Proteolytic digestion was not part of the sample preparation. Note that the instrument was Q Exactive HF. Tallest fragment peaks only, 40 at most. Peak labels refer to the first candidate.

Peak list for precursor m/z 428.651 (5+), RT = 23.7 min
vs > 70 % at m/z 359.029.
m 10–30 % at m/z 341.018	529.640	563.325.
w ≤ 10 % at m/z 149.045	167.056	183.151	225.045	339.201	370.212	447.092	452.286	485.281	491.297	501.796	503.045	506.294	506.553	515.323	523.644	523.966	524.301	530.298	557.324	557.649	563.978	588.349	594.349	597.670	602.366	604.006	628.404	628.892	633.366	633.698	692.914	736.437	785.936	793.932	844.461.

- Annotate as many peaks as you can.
  b3: 339.201
b4: 452.286
y13^3: 491.297
y5: 515.323
y14^3: 529.640
y15^3: 563.325
y6: 602.366
y11^2: 628.404
y17^3: 633.366
y17^3 13C: 633.698
y12^2: 692.914
y13^2: 736.437
y15^2: 844.461

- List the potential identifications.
  #1 [+42.0106]-AKPLTDSEKRKQISVRGLA [99%]

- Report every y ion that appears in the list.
  y5, y6, y11, y12, y13, y14, y15 and y17.

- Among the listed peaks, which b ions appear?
  b3 and b4.

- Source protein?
  Glycogen phosphorylase, brain form (PYGB, P11216), residues 2 to 20.

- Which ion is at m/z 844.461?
  The signal at m/z 844.461 corresponds to y15^2, namely the last 15 residues (TDSEKRKQISVRGLA), charge 2+.